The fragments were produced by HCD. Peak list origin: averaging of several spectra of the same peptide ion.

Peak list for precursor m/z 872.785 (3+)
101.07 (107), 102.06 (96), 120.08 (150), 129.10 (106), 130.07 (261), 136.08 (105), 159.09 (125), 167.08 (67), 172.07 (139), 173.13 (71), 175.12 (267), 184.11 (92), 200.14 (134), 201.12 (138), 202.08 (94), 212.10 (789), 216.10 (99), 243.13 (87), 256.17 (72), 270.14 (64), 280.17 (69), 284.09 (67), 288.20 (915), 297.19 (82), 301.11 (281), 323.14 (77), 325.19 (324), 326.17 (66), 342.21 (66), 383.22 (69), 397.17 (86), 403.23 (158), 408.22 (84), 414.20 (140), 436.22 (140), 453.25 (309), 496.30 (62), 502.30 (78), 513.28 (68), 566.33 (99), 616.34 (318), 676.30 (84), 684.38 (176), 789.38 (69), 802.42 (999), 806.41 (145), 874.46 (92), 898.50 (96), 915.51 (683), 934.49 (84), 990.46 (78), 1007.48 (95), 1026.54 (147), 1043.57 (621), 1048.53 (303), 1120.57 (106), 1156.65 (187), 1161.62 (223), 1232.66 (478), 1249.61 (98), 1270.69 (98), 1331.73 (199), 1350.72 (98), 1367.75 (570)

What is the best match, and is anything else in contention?
1. LSSQYNLSNLEPNIQIWNVDLR: high

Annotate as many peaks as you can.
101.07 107 imm. Q
102.06 96 imm. E
120.08 150 none
129.10 106 none
130.07 261 none
136.08 105 imm. Y
159.09 125 imm. W
167.08 67 none
172.07 139 none
173.13 71 a2+
175.12 267 y1+
184.11 92 int PN-CO
200.14 134 none
201.12 138 b2+
202.08 94 int SN
212.10 789 int PN
216.10 99 int SQ
243.13 87 int LE
256.17 72 none
270.14 64 b3-H2O+
280.17 69 none
284.09 67 none
288.20 915 y2+
297.19 82 none
301.11 281 none
323.14 77 none
325.19 324 int PNI
326.17 66 none
342.21 66 none
383.22 69 none
397.17 86 none
403.23 158 y3+
408.22 84 none
414.20 140 none
436.22 140 none
453.25 309 int PNIQ
496.30 62 none
502.30 78 y4+
513.28 68 y8-H2O++
566.33 99 int PNIQI
616.34 318 y5+
676.30 84 b6-NH3+
684.38 176 y11++
789.38 69 b7-NH3+
802.42 999 y6+
806.41 145 b7+
874.46 92 none
898.50 96 none
915.51 683 y7+
934.49 84 none
990.46 78 b9-NH3+
1007.48 95 b9+
1026.54 147 y8-NH3+
1043.57 621 y8+
1048.53 303 none
1120.57 106 b10+
1156.65 187 y9+
1161.62 223 none
1232.66 478 none
1249.61 98 b11+
1270.69 98 y10+
1331.73 199 none
1350.72 98 y11-NH3+
1367.75 570 y11+

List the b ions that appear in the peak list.
b2, b7, b9, b10 and b11.